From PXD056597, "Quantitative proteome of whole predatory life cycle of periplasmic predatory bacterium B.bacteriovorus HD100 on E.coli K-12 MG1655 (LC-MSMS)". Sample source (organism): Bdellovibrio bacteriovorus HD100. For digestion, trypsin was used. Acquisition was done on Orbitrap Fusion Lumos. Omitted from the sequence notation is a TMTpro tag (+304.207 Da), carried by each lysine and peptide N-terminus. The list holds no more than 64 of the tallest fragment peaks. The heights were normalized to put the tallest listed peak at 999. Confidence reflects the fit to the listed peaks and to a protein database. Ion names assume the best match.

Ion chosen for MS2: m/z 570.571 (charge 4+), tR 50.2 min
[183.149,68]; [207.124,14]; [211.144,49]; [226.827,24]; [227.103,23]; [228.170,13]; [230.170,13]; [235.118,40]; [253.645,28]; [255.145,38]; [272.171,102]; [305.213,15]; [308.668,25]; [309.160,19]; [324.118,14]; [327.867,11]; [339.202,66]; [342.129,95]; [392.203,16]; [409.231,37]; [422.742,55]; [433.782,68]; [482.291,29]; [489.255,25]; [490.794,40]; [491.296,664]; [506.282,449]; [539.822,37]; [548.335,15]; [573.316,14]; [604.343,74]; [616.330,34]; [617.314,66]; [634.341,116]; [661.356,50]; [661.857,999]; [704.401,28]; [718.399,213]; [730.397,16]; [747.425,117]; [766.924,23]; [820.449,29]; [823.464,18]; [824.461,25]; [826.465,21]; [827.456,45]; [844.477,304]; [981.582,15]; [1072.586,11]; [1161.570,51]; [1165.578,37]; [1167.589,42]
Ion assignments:
272.171	y2
409.231	y3
506.282	y4
253.645	y4²⁺
634.341	y5
747.425	y6
844.477	y7
422.742	y7²⁺
1072.586	y9
433.782	b2²⁺
981.582	b3
491.296	b3²⁺
539.822	b4²⁺
604.343	b5²⁺
661.857	b6²⁺
718.399	b7²⁺
766.924	b8²⁺
823.464	b9²⁺
255.145	y2-NH3
392.203	y3-NH3
489.255	y4-NH3
617.314	y5-NH3
309.160	y5-NH3²⁺
730.397	y6-NH3
827.456	y7-NH3
482.291	b3-H2O²⁺
183.149	internal IP-CO
207.124	internal PH-CO
211.144	internal IP
227.103	internal PE
235.118	internal PH
324.118	internal DPE-H2O
339.202	internal PLQ
342.129	internal DPE
548.335	internal KD
573.316	internal PLQPH
305.213	whole tag
Candidate sequences:
#1 EKDPEDIPLQPHPR 99%
Modifications: only the fixed ones
Molecular formula: C89[13C]14H165N23[15N]4O30
Theoretical neutral mass: 2278.2567 Da
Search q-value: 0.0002
From protein: TIGR03545 family protein (Bd2946, Q6MJ40)
Residues: 347-360